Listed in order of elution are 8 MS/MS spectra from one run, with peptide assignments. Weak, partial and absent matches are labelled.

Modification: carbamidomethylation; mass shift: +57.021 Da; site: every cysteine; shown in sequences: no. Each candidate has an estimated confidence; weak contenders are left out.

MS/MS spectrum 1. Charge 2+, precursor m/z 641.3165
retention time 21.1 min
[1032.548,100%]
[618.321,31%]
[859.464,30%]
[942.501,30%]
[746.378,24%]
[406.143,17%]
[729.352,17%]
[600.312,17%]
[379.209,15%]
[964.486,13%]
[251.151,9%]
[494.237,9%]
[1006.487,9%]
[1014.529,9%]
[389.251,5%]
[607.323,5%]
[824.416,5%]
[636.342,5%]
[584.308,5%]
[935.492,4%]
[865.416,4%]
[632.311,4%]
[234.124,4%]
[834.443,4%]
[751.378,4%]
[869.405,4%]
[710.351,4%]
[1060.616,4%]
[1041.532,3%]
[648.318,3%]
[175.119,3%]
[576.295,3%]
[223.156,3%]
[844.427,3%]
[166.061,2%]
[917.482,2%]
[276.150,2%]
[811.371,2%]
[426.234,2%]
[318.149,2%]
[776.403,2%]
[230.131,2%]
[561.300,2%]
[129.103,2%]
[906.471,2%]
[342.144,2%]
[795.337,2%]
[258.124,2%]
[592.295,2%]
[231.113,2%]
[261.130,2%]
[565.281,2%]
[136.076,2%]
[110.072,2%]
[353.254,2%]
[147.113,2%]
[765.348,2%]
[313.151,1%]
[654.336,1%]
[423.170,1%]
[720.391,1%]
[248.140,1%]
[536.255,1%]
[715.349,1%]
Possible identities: none found

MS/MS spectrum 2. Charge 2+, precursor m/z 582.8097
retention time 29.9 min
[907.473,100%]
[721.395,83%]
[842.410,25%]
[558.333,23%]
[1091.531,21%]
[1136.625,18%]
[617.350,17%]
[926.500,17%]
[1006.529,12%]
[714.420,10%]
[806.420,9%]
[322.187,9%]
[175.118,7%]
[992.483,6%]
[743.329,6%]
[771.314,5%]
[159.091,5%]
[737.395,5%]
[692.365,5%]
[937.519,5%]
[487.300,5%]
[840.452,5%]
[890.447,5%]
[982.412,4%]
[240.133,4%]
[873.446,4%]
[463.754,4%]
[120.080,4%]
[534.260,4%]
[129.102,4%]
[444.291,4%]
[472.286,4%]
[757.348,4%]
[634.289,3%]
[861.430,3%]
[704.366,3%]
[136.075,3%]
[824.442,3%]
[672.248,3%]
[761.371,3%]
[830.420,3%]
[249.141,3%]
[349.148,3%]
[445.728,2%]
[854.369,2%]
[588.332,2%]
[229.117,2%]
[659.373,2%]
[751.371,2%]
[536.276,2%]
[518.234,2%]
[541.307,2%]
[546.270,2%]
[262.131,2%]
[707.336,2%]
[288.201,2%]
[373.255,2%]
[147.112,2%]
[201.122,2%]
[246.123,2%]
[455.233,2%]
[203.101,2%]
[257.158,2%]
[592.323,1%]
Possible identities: {"ASVWYNAVVR": "99%"}
Mass error: -3.3 ppm
Annotation:
136.075 Y immonium
159.091 W immonium
175.118 y1
240.133 b3-18
257.158 y2-17
349.148 int(YNA)
373.255 y3
444.291 y4
445.728 y7-17^2+
541.307 y5-17
558.333 y5
704.366 y6-17
721.395 y6
890.447 y7-17
907.473 y7

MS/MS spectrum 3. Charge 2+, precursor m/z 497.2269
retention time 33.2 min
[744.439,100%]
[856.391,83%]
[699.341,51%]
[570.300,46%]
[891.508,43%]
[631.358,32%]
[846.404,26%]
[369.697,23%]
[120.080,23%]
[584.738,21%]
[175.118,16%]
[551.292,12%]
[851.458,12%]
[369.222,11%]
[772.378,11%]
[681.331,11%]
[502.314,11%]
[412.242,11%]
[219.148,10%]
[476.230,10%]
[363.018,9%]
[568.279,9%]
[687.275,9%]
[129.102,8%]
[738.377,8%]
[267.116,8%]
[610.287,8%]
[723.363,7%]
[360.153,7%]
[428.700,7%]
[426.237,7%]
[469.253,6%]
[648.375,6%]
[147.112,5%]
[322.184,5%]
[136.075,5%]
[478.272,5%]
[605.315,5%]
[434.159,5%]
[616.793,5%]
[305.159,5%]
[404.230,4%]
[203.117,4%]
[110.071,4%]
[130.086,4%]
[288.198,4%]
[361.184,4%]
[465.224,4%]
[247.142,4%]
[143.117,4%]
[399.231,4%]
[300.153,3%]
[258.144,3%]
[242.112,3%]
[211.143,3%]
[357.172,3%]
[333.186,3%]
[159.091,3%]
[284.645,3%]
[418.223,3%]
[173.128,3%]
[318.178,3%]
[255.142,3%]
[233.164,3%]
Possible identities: {"M[Oxidation]FETFFR": "99%"}
Mass error: -3.4 ppm
Annotation:
120.080 F immonium
175.118 y1
267.116 a2
305.159 y2-17
322.184 y2
360.153 b3-64
465.224 prec-64^2+
469.253 y3
570.300 y4
681.331 y5-18
699.341 y5
846.404 y6

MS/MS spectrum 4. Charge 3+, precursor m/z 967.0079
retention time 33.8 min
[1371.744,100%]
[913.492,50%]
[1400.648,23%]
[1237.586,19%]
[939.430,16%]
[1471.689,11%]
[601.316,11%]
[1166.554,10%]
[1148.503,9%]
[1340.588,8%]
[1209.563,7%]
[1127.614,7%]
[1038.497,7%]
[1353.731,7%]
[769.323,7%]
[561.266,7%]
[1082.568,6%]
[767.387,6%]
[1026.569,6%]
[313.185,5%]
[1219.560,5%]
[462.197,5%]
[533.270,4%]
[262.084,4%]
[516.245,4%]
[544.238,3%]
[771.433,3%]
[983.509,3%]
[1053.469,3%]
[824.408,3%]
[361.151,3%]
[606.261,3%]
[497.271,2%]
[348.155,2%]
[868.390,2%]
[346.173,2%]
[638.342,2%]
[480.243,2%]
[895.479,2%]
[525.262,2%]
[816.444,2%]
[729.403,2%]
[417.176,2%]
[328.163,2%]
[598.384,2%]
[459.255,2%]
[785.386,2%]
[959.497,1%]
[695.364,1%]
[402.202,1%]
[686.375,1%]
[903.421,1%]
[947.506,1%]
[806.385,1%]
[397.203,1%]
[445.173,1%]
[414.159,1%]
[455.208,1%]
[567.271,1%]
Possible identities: unidentified

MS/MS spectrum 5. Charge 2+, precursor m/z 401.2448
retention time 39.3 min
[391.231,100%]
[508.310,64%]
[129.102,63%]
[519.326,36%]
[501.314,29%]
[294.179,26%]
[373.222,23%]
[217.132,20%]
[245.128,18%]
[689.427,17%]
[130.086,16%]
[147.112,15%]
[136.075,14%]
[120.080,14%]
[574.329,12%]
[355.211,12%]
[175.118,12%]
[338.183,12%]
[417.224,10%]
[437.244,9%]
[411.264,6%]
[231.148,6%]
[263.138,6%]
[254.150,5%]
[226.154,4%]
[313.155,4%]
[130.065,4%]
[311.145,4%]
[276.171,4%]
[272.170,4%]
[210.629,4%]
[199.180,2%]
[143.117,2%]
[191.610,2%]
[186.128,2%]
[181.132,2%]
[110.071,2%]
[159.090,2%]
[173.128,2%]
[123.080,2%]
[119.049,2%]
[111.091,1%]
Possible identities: none found

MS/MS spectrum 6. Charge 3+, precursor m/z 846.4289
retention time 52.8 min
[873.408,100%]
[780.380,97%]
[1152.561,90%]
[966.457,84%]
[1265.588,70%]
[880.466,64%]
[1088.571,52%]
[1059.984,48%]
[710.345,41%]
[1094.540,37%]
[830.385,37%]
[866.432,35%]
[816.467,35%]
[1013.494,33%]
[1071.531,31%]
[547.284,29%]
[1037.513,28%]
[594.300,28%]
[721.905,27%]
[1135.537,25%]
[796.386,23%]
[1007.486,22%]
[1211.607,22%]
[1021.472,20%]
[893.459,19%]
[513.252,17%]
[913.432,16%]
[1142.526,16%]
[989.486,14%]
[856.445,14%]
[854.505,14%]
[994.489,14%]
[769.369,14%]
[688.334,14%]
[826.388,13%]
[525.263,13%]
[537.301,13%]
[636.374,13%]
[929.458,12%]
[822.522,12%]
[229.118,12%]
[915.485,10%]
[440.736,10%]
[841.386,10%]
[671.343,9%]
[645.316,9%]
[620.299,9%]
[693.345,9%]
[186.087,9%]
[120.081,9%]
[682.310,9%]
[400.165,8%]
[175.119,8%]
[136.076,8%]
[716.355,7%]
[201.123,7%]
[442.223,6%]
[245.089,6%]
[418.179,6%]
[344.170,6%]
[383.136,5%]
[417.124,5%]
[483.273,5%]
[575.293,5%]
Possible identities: {"ANMTIANNVTELIGNTPM[Oxidation]VYLNK": "90%"}
Mass error: -0.7 ppm
Annotation:
136.076 Y immonium
186.087 b2
400.165 b4-18
418.179 b4
440.736 y7^2+
513.252 b5-18
537.301 y4
636.374 y5
816.467 y7-64
830.385 b8
880.466 y7
929.458 b9
1088.571 y10-64
1135.537 y10-17
1142.526 b11-17
1152.561 y10

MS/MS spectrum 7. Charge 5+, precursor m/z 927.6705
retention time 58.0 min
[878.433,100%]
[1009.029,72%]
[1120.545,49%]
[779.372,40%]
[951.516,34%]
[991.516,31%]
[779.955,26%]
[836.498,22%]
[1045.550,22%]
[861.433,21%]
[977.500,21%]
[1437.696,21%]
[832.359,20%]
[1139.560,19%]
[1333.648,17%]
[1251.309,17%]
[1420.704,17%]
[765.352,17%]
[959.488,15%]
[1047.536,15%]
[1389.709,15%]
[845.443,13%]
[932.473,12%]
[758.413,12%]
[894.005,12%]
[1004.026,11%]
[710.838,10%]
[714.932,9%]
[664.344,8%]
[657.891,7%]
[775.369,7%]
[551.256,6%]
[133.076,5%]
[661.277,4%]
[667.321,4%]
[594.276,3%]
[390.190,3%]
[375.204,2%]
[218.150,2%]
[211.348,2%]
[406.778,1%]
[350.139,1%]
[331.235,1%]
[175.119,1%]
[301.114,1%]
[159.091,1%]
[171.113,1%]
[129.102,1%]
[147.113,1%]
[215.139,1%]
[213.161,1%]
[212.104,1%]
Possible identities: no peptide assigned

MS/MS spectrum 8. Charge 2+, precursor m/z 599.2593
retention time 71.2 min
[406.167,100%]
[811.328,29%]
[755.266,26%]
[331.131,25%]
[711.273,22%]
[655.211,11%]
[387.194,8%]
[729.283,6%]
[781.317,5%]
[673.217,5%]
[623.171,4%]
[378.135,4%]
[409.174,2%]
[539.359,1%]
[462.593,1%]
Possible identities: none found

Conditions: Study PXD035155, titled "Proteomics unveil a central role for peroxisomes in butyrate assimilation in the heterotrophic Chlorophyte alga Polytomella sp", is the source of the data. This one is from Polytomella sp. SAG 198.80. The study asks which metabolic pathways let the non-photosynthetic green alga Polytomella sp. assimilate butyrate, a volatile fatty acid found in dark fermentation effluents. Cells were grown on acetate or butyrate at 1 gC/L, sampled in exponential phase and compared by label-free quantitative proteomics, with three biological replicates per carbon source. The sample: strain: SAG 198.80; material: cells; medium: HAP medium with acetate (1 gC/L); time: exponential growth phase. The proteins had been digested by trypsin. Data were collected on Q Exactive HF.